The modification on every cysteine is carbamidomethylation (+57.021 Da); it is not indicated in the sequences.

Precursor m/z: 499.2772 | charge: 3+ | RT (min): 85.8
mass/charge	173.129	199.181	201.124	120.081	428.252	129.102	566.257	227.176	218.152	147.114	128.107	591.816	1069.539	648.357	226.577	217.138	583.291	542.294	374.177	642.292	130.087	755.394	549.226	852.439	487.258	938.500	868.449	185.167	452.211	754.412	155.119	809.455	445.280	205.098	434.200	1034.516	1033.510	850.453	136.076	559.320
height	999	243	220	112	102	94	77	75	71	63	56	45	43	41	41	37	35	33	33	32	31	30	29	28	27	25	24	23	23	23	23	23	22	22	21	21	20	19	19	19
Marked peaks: 129.102 y1-H2O, 130.087 y1-NH3, 147.114 y1, 173.129 a2, 199.181 int LI-CO, 201.124 b2, 218.152 y2, 227.176 int LI, 428.252 y4-NH3, 445.280 y4, 542.294 y5-NH3, 559.320 y5, 591.816 y10++, 648.357 y11++, 938.500 y8, 1034.516 b9-NH3, 1069.539 y9
Possible sequences:
1. TVLIMELINNIAK + an aluminium ion in place of three protons (+23.958 Da) (site open), probability 90%
Protein match: ATP synthase subunit beta, chloroplastic (atpB, P19366)
Position in protein: 179-191

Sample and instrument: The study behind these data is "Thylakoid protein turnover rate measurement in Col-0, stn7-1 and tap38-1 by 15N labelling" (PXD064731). Sample origin: Arabidopsis thaliana. Peptides were generated by digestion with trypsin. Precursors were fragmented using HCD; instrument: Orbitrap Exploris 240.